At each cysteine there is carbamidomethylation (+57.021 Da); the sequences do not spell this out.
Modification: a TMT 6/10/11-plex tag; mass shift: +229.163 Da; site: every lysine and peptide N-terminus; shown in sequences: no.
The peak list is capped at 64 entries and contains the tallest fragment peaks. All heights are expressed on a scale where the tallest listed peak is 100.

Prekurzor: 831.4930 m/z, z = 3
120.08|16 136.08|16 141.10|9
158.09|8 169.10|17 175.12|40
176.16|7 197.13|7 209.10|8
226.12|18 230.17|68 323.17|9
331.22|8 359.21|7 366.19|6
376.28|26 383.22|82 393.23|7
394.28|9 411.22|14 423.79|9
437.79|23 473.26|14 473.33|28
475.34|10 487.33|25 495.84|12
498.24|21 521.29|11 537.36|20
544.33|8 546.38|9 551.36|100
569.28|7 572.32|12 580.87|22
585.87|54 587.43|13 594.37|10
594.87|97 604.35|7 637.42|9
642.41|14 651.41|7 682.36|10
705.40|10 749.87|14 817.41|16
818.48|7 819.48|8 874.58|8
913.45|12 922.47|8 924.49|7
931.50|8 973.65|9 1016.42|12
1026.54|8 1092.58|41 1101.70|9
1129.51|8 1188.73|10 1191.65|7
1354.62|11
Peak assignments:
175.12,y1
383.22,y3
498.24,y4
569.28,y5
682.36,y6
924.49,y8
1092.58,y10
1191.65,y11
587.43,b1
394.28,b3(2+)
874.58,b4
437.79,b4(2+)
973.65,b5
487.33,b5(2+)
1101.70,b6
551.36,b6(2+)
1188.73,b7
594.87,b7(2+)
651.41,b8(2+)
158.09,y1-17
366.19,y3-17
585.87,b7-18(2+)
642.41,b8-18(2+)
141.10,int(PA-28)
169.10,int(PA)
197.13,int(VP)
209.10,int(AH)
411.22,int(PALE)
230.17,tag ion
Putative IDs:
- KISSVQSIVPALEIAN(deam)AHR (confident, 99%)
Mods: deamidation on N16
Formula: C105[13C]8H192N28[15N]2O32
Explained intensity: 64%
Observed mass: 2491.457 Da

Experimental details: The sample was taken from Mus musculus. Recorded for this sample: material: liver. Digested with trypsin. Spectrometer: Q Exactive HF.